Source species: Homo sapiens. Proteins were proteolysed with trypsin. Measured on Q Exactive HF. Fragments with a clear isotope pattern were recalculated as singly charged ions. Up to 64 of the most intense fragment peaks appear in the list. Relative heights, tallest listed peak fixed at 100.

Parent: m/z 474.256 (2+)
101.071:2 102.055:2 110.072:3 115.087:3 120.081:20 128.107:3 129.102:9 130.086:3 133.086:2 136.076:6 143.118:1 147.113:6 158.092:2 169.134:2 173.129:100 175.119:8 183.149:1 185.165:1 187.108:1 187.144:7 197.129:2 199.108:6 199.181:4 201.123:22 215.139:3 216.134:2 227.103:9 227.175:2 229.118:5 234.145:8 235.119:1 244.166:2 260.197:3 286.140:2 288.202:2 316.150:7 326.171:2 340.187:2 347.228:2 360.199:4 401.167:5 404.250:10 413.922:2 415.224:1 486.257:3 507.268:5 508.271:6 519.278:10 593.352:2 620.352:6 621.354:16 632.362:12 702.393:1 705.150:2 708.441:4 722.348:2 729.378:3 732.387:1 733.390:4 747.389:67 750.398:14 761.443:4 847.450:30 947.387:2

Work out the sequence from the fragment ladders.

The precursor's neutral mass is 946.497 Da, given m/z 474.256 and charge 2+.

The y ladder begins at 19.018 (water plus a proton) and is read from the C-terminus:
y1 147.113: +128.095 = K
y2 234.145: +87.032 = S
y3 347.228: +113.083 = L/I
y4 404.250: +57.022 = G
y5 519.278: +115.028 = D
y6 632.362: +113.084 = L/I
y7 747.389: +115.027 = D
From the final y ion to the full peptide (MH+): 200.12 = possibly L/I + S, or T + V

Here is the b series, read from the N-terminus and starting from a proton (1.007):
b2 201.123: +200.116 = possibly L/I + S, or T + V
b3 316.150: +115.027 = D

Putting the steps together: <200.116>DLDGLSK. This is not a full sequence. Leu and Ile weigh the same, so both are written L.

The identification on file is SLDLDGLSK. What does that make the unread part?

200.116 Da is SL, whose residues add up to 200.116.
Its calculated mass is 946.497 Da, and the precursor gives 946.497.

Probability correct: 0.99
Fragment matches: 147.113 y1, 234.145 y2, 347.228 y3, 404.250 y4, 519.278 y5, 632.362 y6, 747.389 y7, 201.123 b2, 316.150 b3, 129.102 y1-H2O, 130.086 y1-NH3, 216.134 y2-H2O, 729.378 y7-H2O, 173.129 a2, 229.118 internal-LD, 286.140 internal-LDG, 401.167 internal-DLDG